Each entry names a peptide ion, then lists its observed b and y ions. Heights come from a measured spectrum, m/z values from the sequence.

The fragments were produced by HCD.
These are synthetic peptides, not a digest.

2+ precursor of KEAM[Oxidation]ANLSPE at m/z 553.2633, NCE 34
148.060 3 y1+
245.113 100 y2+
258.145 1 b2+
274.131 1 b5++
329.182 1 b3+
331.152 2 b6++
332.145 5 y3+
387.694 1 b7++
431.210 1 b8++
476.217 1 b4+
479.737 1 b9++
547.254 1 b5+
661.297 2 b6+
774.381 2 b7+
861.413 7 b8+

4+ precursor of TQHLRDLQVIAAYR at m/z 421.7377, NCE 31
175.119 15 y1+
230.114 7 b2+
240.632 1 y4++
318.682 1 b5++
338.182 10 y2+
367.172 4 b3+
376.196 11 b6++
409.219 24 y3+
432.738 14 b7++
480.257 100 y4+
496.767 83 b8++
546.301 14 b9++
593.341 11 y5+
692.409 1 y6+
751.385 4 b6+
864.469 10 b7+
992.527 15 b8+

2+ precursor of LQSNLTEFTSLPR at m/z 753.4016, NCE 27
175.119 2 y1+
242.150 57 b2+
272.172 29 y2+
329.182 9 b3+
385.256 8 y3+
443.225 10 b4+
472.288 13 y4+
556.309 13 b5+
573.336 19 y5+
632.830 1 y11++
657.357 2 b6+
696.859 6 y12++
720.404 27 y6+
786.399 2 b7+
849.446 29 y7+
933.468 3 b8+
950.494 81 y8+
1034.515 2 b9+
1063.578 17 y9+
1177.621 18 y10+
1234.631 1 b11+
1264.653 100 y11+
1392.712 1 y12+

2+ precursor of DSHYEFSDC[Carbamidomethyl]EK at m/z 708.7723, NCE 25
147.113 8 y1+
203.066 1 b2+
276.155 3 y2+
340.125 44 b3+
436.186 17 y3+
491.183 1 b8++
503.188 20 b4+
551.213 5 y4+
607.743 100 y9++
632.231 20 b5+
635.719 1 b10++
638.245 15 y5+
651.259 38 y10++
779.299 9 b6+
785.313 23 y6+
866.332 2 b7+
914.356 40 y7+
981.358 9 b8+
1077.419 57 y8+
1141.389 3 b9+
1214.478 2 y9+
1270.432 6 b10+

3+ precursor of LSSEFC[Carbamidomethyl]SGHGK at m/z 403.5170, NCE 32
147.113 14 y1+
201.123 25 b2+
204.134 36 y2+
323.142 12 y6++
341.193 36 y3+
396.677 23 y7++
398.215 24 y4+
417.198 5 b4+
461.198 4 y8++
485.247 84 y5+
504.714 11 y9++
548.230 9 y10++
645.277 100 y6+
792.346 89 y7+
921.388 23 y8+

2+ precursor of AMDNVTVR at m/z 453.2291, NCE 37
175.119 30 y1+
203.085 7 b2+
274.187 10 y2+
375.235 21 y3+
474.303 18 y4+
588.346 39 y5+
703.373 100 y6+
834.414 6 y7+

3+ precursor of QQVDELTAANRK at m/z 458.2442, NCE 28
147.113 2 y1+
209.132 1 y3++
244.651 6 y4++
257.124 6 b2+
280.169 17 y5++
303.214 2 y2+
330.693 32 y6++
356.193 2 b3+
387.235 21 y7++
417.257 14 y3+
451.756 25 y8++
488.294 46 y4+
509.270 100 y9++
558.804 94 y10++
559.331 94 y5+
600.262 12 b5+
613.810 6 b11++
622.833 3 y11++
660.379 68 y6+
713.346 4 b6+
773.463 8 y7+
902.505 3 y8+
1017.532 2 y9+